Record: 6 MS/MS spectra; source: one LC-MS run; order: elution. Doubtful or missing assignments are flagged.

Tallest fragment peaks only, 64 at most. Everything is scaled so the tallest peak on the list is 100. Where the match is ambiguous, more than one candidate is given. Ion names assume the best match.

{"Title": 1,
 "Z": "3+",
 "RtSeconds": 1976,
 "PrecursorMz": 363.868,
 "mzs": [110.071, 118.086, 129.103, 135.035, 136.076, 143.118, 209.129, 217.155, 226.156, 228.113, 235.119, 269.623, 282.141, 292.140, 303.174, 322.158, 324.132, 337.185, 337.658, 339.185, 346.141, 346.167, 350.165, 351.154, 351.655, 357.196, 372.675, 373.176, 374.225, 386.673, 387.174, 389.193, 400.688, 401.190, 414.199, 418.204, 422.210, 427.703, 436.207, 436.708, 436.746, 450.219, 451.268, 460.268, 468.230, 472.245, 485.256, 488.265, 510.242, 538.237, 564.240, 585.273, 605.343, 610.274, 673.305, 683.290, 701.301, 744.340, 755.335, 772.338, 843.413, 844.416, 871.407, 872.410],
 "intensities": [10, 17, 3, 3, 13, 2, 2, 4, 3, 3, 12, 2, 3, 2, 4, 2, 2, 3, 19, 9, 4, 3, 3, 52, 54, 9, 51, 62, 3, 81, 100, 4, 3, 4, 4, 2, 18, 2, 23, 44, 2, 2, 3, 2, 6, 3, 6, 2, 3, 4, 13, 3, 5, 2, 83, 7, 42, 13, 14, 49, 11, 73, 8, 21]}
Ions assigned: no ion series assigned
Match: none found

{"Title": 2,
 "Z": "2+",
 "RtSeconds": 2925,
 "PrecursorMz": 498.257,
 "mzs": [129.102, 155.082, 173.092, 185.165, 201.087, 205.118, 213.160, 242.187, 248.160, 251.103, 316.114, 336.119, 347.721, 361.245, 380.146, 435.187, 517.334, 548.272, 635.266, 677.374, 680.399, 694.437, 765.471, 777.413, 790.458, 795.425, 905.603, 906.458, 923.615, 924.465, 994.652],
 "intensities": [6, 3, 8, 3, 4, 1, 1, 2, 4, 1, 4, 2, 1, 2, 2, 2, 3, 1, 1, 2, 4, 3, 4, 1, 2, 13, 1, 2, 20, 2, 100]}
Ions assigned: 173.092 a2; 201.087 b2; 248.160 y2; 316.114 b3; 336.119 internal DYG; 361.245 y3; 435.187 internal DYGV; 517.334 y5; 635.266 b6; 680.399 y6; 777.413 y7-H2O; 795.425 y7; 906.458 y8-H2O; 924.465 y8
Match: AEDYGVIKT
Probability correct: 99%

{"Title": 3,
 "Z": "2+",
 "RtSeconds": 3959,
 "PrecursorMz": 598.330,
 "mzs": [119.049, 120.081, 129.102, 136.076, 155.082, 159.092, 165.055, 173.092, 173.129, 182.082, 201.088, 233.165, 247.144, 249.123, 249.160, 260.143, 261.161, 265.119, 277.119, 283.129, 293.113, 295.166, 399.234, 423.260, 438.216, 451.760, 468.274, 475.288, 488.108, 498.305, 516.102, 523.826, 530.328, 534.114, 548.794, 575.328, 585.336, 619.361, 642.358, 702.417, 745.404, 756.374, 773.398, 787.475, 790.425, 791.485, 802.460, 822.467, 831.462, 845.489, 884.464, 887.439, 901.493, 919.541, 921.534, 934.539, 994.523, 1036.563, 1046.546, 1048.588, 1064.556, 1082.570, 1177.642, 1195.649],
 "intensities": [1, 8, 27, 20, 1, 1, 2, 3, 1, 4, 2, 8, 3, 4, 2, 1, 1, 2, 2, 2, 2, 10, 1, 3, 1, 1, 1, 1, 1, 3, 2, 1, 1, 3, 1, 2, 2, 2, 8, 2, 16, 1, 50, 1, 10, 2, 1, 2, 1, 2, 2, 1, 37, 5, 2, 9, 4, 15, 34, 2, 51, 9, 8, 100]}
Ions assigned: 136.076 imm(Y); 260.143 internal MK; 295.166 y2; 399.234 b3; 423.260 y3; 498.305 b4; 585.336 b5; 642.358 b6; 745.404 a7; 756.374 b7-NH3; 773.398 b7; 884.464 b8-NH3; 901.493 b8; 1036.563 a9; 1046.546 b9-H2O; 1064.556 b9; 1195.649 p
Match: REIVSGMKYI
Probability correct: 99%

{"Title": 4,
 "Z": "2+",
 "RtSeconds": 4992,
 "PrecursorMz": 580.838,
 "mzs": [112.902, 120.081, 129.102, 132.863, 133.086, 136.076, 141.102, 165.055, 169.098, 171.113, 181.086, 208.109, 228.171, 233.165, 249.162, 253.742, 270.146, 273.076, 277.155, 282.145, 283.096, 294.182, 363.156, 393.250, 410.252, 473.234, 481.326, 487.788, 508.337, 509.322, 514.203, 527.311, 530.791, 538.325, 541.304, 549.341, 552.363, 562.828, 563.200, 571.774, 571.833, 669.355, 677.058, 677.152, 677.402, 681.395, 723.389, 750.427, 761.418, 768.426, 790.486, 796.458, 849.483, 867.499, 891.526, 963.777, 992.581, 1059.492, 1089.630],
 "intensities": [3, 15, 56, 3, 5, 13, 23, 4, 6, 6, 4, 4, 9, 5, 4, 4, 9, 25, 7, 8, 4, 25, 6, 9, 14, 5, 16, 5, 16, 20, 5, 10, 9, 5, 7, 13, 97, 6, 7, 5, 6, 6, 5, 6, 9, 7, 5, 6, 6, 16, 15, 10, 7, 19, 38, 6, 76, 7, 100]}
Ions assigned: 120.081 imm(F); 141.102 a2; 169.098 b2; 228.171 internal VK; 270.146 b3; 277.155 y2-NH3; 294.182 y2; 393.250 y3; 487.788 y9-H2O^2+; 541.304 internal PTTLQ; 549.341 y5; 571.833 p-H2O^2+; 669.355 b7; 677.402 y6; 750.427 b8-H2O; 768.426 b8; 790.486 y7; 849.483 b9-H2O; 867.499 b9; 891.526 y8; 992.581 y9; 1089.630 y10
Match: APTTLQGVVKF
Probability correct: 99%

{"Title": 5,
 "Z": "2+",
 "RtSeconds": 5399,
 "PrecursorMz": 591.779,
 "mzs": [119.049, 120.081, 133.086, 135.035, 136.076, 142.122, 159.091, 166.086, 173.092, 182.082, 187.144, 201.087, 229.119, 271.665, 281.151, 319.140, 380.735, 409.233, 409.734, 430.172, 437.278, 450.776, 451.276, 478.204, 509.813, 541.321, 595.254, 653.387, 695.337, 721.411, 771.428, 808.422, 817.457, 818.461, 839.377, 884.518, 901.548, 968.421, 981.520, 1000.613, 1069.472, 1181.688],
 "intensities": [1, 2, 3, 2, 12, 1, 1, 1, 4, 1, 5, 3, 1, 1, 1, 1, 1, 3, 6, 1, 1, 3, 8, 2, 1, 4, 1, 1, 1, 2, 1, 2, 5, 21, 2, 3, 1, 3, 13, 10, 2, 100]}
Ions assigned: 120.081 imm(F); 136.076 imm(Y); 182.082 y1; 187.144 a2; 319.140 y2; 430.172 y3-H2O; 595.254 y4; 839.377 y6; 968.421 y7; 1069.472 y8
Match: LTELMFEHY
Probability correct: 90%

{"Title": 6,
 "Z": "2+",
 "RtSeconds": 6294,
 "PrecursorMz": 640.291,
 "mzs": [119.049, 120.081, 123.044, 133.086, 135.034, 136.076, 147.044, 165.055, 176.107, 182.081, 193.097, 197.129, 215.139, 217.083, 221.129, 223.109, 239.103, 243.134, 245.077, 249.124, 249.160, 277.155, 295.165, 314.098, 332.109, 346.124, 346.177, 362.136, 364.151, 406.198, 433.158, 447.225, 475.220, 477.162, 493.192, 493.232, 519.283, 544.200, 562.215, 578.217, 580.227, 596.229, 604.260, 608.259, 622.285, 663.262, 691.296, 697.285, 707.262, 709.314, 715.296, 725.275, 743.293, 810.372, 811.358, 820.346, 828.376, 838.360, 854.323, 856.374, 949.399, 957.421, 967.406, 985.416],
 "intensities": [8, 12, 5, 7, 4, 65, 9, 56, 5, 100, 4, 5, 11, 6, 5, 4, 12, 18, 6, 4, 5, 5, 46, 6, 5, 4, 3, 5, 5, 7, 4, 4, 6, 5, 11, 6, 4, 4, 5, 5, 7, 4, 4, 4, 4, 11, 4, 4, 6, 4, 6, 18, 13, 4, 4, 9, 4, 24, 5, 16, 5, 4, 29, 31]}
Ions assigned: 120.081 imm(F); 136.076 imm(Y); 182.081 y1; 215.139 internal LE-CO; 217.083 internal TD; 221.129 a2; 243.134 internal LE; 245.077 internal DE; 249.124 b2; 277.155 y2-H2O; 295.165 y2; 314.098 internal DES-H2O; 332.109 internal DES; 346.124 internal TDE; 364.151 b3; 406.198 y3-H2O; 433.158 internal TDES; 493.192 b4; 493.232 internal ESYL; 519.283 y4-H2O; 562.215 b5-H2O; 580.227 b5; 715.296 a6; 725.275 b6-H2O; 743.293 b6; 828.376 a7; 838.360 b7-H2O; 856.374 b7; 957.421 a8; 967.406 b8-H2O; 985.416 b8
Match: FTDESYLELY
Probability correct: 99%

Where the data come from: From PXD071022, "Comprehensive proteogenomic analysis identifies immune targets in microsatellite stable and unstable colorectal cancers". The origin of the sample is Homo sapiens. The sample: material: primary tumor tissue (large intestine); clinical group: mucinous adenocarcinoma; extract: HLA class I peptides (W6/32 immunoprecipitation). Note that the peptides were measured with no protease digestion. The mass spectrometer was Orbitrap Ascend.